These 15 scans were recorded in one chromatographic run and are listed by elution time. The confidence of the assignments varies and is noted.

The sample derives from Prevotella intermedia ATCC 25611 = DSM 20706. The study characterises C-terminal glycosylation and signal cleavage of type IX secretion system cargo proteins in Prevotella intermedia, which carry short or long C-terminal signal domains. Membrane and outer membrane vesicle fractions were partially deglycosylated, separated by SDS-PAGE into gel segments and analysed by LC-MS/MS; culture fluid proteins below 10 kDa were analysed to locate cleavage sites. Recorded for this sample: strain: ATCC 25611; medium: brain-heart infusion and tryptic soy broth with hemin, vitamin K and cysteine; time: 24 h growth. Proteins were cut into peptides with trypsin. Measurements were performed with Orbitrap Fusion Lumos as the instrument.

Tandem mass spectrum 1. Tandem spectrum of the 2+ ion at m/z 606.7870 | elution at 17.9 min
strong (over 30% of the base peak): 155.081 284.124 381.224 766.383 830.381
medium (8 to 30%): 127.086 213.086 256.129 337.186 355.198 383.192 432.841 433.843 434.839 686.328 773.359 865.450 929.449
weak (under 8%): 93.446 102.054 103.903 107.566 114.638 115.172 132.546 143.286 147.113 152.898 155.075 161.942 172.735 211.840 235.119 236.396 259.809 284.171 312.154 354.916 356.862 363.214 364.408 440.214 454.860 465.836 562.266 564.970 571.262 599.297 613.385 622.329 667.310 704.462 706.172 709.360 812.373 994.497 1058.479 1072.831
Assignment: (+26.02)-AGEVGSSAM(+15.99)PHK
Chance of being right: 85%
Also possible: none of these [15%]
Ion assignments:
284.124,b3
830.381,y8
155.081,b2
766.383,y8-CH4SO
381.224,y3
929.449,y9
773.359,y7
256.129,a3
865.450,y9-CH4SO
355.198,a4
686.328,y6
383.192,b4
127.086,a2
235.119,internal PH
363.214,y3-H2O
812.373,y8-H2O
284.171,y2
622.329,y6-CH4SO
709.360,y7-CH4SO
440.214,b5
994.497,y10-CH4SO
599.297,y5
667.310,b8-H2O
102.054,immonium E
147.113,y1

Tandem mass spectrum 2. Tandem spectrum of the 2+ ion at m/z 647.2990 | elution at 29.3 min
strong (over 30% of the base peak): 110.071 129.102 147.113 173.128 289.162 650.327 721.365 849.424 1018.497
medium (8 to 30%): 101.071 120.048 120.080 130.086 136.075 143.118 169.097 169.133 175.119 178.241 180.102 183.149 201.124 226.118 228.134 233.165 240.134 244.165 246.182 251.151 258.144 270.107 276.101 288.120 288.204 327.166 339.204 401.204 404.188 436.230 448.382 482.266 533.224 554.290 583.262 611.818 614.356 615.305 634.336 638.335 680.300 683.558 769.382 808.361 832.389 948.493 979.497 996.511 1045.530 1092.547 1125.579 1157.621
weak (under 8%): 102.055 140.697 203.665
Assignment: GAM(+15.99)PIQFEN(+0.98)NR
Chance of being right: 95%
Ion assignments:
289.162,y2
1018.497,y8
808.361,y6
276.101,b3
120.080,immonium F
175.119,y1
101.071,a2
404.188,y3
680.300,y5
533.224,y4
339.204,internal PIQ
583.262,y9^2
102.055,immonium E

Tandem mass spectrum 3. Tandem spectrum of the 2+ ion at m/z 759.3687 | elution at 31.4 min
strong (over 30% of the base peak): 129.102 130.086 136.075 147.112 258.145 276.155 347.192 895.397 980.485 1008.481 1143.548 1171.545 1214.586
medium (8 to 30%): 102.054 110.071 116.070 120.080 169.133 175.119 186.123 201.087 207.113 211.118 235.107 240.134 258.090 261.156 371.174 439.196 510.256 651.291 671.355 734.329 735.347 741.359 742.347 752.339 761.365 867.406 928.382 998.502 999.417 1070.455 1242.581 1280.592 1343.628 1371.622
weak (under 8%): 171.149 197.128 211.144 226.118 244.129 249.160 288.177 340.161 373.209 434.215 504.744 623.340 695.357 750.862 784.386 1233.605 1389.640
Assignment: AREYMTE(+14.02)LYAEK
Chance of being right: 90%
Ion assignments:
129.102,y1-H2O
136.075,immonium Y
1008.481,b8
895.397,b7
147.112,y1
258.145,y2-H2O
980.485,a8
347.192,y3
130.086,y1-NH3
1171.545,b9
276.155,y2
1143.548,y9-H2O
1214.586,a10
510.256,y4
1371.622,b11
1242.581,b10
1343.628,a11
752.339,b6
867.406,a7
235.107,internal YA
211.118,b2-NH3
734.329,b6-H2O
102.054,immonium E
439.196,b7-H2O^2
207.113,internal YA-CO
201.087,internal AE
651.291,b5
340.161,b3-NH3
750.862,p-NH3^2
623.340,y5
504.744,b8^2

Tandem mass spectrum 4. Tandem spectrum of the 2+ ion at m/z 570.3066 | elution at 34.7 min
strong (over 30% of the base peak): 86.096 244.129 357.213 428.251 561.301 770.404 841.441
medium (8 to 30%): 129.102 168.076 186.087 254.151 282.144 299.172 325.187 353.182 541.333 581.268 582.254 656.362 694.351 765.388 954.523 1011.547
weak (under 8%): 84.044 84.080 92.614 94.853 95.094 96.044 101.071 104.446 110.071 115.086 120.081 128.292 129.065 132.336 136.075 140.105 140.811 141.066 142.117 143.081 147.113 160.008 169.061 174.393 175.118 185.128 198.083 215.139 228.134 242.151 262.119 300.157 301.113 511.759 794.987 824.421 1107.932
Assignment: QGLANDIALN(-17.03)K
Chance of being right: 75%
Also possible: none of these [25%]
Ion assignments:
561.301,p-H2O^2
357.213,y3
841.441,y8
428.251,y4
86.096,immonium L/I
244.129,y2
770.404,y7
282.144,b3-NH3
656.362,y6
1011.547,y10
186.087,b2
765.388,b8-H2O
541.333,y5
581.268,b6-H2O
299.172,b3
168.076,b2-H2O
582.254,b6-NH3
353.182,b4-NH3
129.102,y1-H2O
694.351,b7-H2O
954.523,y9
824.421,y8-NH3
301.113,internal AND
185.128,internal LA
101.071,a1
242.151,internal GLA
300.157,internal DIA
147.113,y1
169.061,b2-NH3
84.080,immonium K-NH3
84.044,immonium Q-NH3

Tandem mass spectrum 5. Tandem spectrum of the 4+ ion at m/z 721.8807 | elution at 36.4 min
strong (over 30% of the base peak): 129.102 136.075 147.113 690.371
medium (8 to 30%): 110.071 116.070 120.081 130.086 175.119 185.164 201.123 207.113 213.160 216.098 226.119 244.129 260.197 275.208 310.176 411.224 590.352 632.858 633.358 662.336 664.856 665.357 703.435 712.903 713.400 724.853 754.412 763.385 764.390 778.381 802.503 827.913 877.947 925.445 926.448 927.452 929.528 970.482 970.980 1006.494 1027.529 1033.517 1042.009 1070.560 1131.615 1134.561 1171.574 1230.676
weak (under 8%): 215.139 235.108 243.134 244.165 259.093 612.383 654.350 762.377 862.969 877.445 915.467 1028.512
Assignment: AYDNTLNKIQEHQVVEGE(+14.02)VISIDKK
Chance of being right: 25%
Also possible: AYDNTLNKIQEHQVVE(+14.02)GEVISIDKK [10%]; none of these [65%]
The fragments leave the site open.
Ion assignments for the first candidate:
129.102,y1-H2O
136.075,immonium Y
147.113,y1
590.352,y5
703.435,y6
970.980,b17^2+i
275.208,y2
778.381,b13^2
110.071,immonium H
207.113,a2
827.913,b14^2
130.086,y1-NH3
1042.009,b18^2
970.482,b17^2
802.503,y7
1131.615,y10
877.947,b15^2+i
235.108,b2
877.445,b15^2

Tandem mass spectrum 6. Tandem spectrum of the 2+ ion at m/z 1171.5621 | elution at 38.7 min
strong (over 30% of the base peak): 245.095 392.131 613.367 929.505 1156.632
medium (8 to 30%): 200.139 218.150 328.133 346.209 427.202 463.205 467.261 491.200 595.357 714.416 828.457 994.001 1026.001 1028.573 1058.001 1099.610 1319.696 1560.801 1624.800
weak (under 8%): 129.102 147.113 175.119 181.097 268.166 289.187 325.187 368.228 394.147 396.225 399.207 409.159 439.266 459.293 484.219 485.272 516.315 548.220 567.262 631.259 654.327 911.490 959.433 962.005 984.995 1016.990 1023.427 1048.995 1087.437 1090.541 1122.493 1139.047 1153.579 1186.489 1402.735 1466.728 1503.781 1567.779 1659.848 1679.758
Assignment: NLPMM(+31.99)VGTM(+15.99)YGAVTNTPGLGAAK
Chance of being right: 50%
Also possible: NLPM(+31.99)MVGTM(+15.99)YGAVTNTPGLGAAK [40%]
The fragments leave the site open.
Ion assignments for the first candidate:
613.367,y7
929.505,y10
392.131,internal PMM(+31.99)
1156.632,y13
491.200,internal PMM(+31.99)V
346.209,y4
1560.801,y17-CH4SO
1319.696,y14
714.416,y8
1026.001,y21-CH4SO^2
200.139,a2
1028.573,y11
1624.800,y17
1058.001,y21^2
828.457,y9
1099.610,y12
218.150,y2
467.261,internal PGLGAA
1402.735,y15-CH4SO
516.315,y6
396.225,internal PGLGA
325.187,b3
129.102,y1-H2O
1503.781,y16-CH4SO
459.293,y5
1466.728,y15
548.220,internal PMM(+31.99)VG
147.113,y1
289.187,y3
1567.779,y16
394.147,internal MM(+31.99)V
1122.493,b10-CH4SO
268.166,internal PGL
1023.427,b9
1048.995,y21-H2O^2
1186.489,b10
911.490,y10-H2O
959.433,b9-CH4SO

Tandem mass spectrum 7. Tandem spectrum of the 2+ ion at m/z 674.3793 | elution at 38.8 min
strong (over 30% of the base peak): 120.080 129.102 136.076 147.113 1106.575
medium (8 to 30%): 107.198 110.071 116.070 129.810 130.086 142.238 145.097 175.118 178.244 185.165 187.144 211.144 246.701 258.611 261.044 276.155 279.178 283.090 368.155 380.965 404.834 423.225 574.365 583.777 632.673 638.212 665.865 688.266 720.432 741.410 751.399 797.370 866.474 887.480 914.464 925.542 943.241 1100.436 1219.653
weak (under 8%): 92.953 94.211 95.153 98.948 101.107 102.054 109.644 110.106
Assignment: KIE(+14.02)NELLAFEK
Chance of being right: 45%
Also possible: KIENE(+14.02)LLAFEK [45%]
The fragments leave the site open.
Ion assignments for the first candidate:
129.102,y1-H2O
120.080,immonium F
1106.575,y9
147.113,y1
423.225,y3
1219.653,y10
130.086,y1-NH3
925.542,b8
720.432,y6
665.865,p-NH3^2
276.155,y2
741.410,b6
102.054,immonium E
101.107,a1

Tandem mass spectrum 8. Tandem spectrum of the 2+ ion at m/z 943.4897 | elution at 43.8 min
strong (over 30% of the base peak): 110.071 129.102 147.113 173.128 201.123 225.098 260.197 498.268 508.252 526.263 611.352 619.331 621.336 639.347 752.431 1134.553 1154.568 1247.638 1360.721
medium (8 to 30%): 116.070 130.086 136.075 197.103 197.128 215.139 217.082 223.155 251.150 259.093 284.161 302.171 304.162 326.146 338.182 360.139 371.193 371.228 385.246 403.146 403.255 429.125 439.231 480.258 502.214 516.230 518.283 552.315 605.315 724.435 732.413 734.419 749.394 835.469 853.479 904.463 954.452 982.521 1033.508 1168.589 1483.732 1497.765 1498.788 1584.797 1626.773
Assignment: SITSHLITEGDITDE(+14.02)LK
Chance of being right: 90%
Ion assignments:
639.347,b6
1134.553,y10
1247.638,y11
526.263,b5
498.268,a5
1360.721,y12
508.252,b5-H2O
752.431,b7
110.071,immonium H
173.128,a2
147.113,y1
619.331,y5
1154.568,b11
201.123,b2
611.352,a6
260.197,y2
129.102,y1-H2O
621.336,b6-H2O
225.098,internal SH
439.231,internal ITSH
904.463,y8
326.146,internal TSH
251.150,internal HL
385.246,y3-H2O
130.086,y1-NH3
338.182,internal SHL
1033.508,y9
403.255,y3
732.413,y6
1483.732,b14
749.394,y13^2
518.283,y4
734.419,b7-H2O
197.103,internal SH-CO
223.155,internal HL-CO
982.521,b9
217.082,internal TD
302.171,b3
403.146,internal TEGD
835.469,b8-H2O
360.139,internal TDE(+14.02)
259.093,internal DE(+14.02)
724.435,a7
371.193,b4-H2O
1626.773,b15
284.161,b3-H2O
853.479,b8
197.128,internal IT-H2O
215.139,internal IT

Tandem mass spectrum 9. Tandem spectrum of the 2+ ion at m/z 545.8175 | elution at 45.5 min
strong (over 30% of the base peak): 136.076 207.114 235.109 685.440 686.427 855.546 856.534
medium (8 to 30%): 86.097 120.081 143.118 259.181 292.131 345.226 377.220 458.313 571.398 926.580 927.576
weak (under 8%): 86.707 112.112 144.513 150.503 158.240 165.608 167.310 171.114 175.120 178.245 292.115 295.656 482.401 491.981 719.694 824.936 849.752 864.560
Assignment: YAGIN(+0.98)IIGLR
Chance of being right: 98%
Ion assignments:
136.076,immonium Y
856.534,y8
207.114,a2
686.427,y6
235.109,b2
292.131,b3
571.398,y5
458.313,y4
927.576,y9
86.097,immonium L/I
345.226,y3
143.118,internal GI-CO
171.114,internal GI
175.120,y1

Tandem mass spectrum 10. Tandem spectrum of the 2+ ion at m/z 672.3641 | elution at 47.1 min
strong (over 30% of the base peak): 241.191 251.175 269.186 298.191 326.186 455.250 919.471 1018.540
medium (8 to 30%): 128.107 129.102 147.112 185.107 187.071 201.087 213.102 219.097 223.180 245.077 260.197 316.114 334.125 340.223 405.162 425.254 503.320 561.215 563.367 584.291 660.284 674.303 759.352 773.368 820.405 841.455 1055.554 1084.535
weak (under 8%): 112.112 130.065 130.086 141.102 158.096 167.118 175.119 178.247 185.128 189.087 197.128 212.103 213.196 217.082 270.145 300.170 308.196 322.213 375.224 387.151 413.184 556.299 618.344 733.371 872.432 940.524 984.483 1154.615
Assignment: (+26.02)-LWVVSDDKDIK
Chance of being right: 75%
Also possible: none of these [25%]
Ion assignments:
298.191,a2
326.186,b2
1018.540,y9
919.471,y8
820.405,y7
425.254,b3
260.197,y2
147.112,y1
503.320,y4
1084.535,b9
129.102,y1-H2O
618.344,y5
112.112,a1
130.086,y1-NH3
375.224,y3
733.371,y6

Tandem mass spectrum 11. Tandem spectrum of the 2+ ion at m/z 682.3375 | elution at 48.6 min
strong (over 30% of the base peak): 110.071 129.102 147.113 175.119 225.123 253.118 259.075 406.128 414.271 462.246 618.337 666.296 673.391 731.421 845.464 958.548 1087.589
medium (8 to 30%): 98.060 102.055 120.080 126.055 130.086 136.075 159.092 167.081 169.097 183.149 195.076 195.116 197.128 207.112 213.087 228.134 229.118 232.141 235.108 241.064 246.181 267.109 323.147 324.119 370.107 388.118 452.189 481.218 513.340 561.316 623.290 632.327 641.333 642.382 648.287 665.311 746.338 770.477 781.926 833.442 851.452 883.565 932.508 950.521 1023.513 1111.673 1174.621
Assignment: (+42.01)-M(+15.99)SELNIGVTWR
Chance of being right: 90%
Ion assignments:
618.337,y5
958.548,y8
845.464,y7
731.421,y6
175.119,y1
406.128,b3
462.246,y3
1087.589,y9
259.075,b2-H2O
1174.621,y10
388.118,b3-H2O
159.092,immonium W
561.316,y4
102.055,immonium E
746.338,b6
213.087,b2-CH4SO

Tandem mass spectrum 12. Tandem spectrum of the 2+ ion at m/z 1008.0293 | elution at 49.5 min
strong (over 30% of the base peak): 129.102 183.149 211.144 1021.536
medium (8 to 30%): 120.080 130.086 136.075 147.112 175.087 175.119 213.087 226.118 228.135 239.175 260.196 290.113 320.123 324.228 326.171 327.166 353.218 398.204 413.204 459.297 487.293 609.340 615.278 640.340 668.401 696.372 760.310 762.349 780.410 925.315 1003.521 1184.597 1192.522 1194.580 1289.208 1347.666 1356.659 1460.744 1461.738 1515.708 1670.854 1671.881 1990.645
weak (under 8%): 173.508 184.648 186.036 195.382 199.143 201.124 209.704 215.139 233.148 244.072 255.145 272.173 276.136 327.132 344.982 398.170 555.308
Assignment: TDKPILYYPLDSW(+15.99)FIK
Chance of being right: 75%
Also possible: none of these [25%]
Ion assignments:
129.102,y1-H2O
1021.536,y8
147.112,y1
1347.666,y10
324.228,internal PIL
696.372,y5
326.171,internal PLD
615.278,internal PLDSW(+15.99)
120.080,immonium F
487.293,internal PILY
1184.597,y9
327.166,b3-H2O
668.401,b6
609.340,y4
762.349,internal PLDSW(+15.99)F
260.196,y2
136.075,immonium Y
413.204,internal PLDS
1461.738,y11+i
130.086,y1-NH3
1003.521,y8-H2O
1460.744,y11
555.308,b5

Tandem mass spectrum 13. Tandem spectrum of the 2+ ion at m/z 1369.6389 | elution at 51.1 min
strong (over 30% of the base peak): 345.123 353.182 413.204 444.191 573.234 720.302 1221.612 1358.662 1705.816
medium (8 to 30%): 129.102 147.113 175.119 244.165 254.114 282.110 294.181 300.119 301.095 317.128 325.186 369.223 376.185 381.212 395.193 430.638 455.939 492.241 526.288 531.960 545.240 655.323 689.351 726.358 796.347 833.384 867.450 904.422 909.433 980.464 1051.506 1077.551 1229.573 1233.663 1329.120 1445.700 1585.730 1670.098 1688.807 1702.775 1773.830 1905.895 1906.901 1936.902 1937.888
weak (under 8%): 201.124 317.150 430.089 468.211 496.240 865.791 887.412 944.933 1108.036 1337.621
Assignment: (+26.02)-TGC(+57.02)VEFLAEPYSHGLAALGNEDSFK
Chance of being right: 90%
Ion assignments:
573.234,b5
345.123,b3
720.302,b6
1705.816,y16
444.191,b4
1358.662,y13
1221.612,y12
796.347,y7
381.212,y3
909.433,y8
129.102,y1-H2O
980.464,y9
1051.506,y10
1445.700,y14
317.128,a3
1906.901,y18+i
904.422,b8
833.384,b7
294.181,y2
147.113,y1
655.323,internal PYSHGL
545.240,a5
1905.895,y18
376.185,internal VEF
944.933,y18-NH3^2
496.240,y4

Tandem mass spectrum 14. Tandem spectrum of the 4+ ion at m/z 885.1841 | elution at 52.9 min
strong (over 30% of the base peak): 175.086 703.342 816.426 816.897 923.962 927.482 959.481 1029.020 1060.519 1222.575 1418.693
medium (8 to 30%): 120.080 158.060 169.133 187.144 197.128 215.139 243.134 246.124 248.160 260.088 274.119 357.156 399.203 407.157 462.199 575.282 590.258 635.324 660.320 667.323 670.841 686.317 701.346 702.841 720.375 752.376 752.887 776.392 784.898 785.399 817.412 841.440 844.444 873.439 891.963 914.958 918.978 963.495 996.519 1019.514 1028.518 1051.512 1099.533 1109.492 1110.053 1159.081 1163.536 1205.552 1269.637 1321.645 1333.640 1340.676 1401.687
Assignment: IPSYNQLFSGDPVW(+15.99)ATLEVAGLGM(+31.99)DGRHMVTK
Chance of being right: 40%
Also possible: none of these [60%]
Ion assignments:
1222.575,b11
703.342,b6
959.481,y18^2
1060.519,y19^2
1418.693,b13
816.897,y15^2
923.962,y17^2
816.426,b7
169.133,internal PV-CO
274.119,internal W(+15.99)A
963.495,b8
120.080,immonium F
873.439,y16^2
399.203,internal PVW(+15.99)
667.323,y12^2
246.124,internal W(+15.99)A-CO
752.376,y14^2
1051.512,y19-H2O^2
260.088,internal SGD
407.157,internal FSGD
1163.536,y10
686.317,b6-NH3
702.841,y13^2
590.258,internal PSYNQ
197.128,internal PV
1205.552,b11-NH3
248.160,y2
187.144,internal TL-CO
462.199,internal PSYN
575.282,b5
914.958,y17-H2O^2
1333.640,y12
243.134,internal LE
215.139,internal TL
1110.053,y20^2

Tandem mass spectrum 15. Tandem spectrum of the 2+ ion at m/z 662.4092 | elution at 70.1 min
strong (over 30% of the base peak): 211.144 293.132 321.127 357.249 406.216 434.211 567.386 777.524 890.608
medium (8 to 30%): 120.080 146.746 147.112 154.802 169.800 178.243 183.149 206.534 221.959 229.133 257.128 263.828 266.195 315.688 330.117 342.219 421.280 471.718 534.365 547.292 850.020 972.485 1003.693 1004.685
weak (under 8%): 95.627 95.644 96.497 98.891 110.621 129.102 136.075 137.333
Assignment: (+26.02)-M(+15.99)FIIPIPIPLK
Chance of being right: 80%
Also possible: none of these [20%]
Ion assignments:
357.249,y3
406.216,a3
777.524,y7
567.386,y5
321.127,b2
293.132,a2
434.211,b3
890.608,y8
211.144,internal IP
421.280,internal IPIP
120.080,immonium F
147.112,y1
183.149,internal IP-CO
547.292,b4
1003.693,y9
257.128,b2-CH4SO
129.102,y1-H2O